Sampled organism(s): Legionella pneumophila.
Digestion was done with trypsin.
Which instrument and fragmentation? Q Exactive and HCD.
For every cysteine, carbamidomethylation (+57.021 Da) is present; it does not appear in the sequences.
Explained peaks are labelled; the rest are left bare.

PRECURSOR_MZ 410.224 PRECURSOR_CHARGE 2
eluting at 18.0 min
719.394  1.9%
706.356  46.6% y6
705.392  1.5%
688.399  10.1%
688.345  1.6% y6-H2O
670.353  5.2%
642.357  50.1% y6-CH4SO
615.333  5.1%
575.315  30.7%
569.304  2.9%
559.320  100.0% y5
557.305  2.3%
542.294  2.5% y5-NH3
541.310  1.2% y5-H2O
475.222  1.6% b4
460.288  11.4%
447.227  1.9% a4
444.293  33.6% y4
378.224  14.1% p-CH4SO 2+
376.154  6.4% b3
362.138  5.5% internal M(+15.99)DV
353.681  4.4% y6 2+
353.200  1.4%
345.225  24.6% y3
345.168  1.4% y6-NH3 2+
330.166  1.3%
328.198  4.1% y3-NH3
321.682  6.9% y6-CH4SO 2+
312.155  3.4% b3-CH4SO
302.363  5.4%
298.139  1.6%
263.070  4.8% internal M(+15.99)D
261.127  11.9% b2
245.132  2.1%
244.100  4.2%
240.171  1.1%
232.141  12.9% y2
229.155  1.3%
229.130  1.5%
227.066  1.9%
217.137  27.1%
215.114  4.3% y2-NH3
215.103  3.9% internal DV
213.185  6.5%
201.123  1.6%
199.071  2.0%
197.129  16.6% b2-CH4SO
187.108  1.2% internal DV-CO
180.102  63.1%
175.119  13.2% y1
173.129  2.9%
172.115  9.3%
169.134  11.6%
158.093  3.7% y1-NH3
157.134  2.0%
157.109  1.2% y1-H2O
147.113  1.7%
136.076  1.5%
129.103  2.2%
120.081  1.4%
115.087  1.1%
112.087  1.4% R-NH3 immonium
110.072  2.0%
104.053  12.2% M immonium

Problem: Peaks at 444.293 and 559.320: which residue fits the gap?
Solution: Delta = 115.027; match: aspartate (D) (residue mass 115.027).

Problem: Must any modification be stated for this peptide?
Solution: Modified: yes (oxidation on M2).

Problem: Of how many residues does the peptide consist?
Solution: 7 residues in total.

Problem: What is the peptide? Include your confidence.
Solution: IM(+15.99)DVLGR - very likely / MLDTIAR - long shot
More than one sequence is compatible with the scan.

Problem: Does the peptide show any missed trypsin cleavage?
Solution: Zero missed sites.

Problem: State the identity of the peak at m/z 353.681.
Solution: m/z: 353.681 | Ion: y6 2+ | Description: the last 6 residues (MDVLGR), charge 2+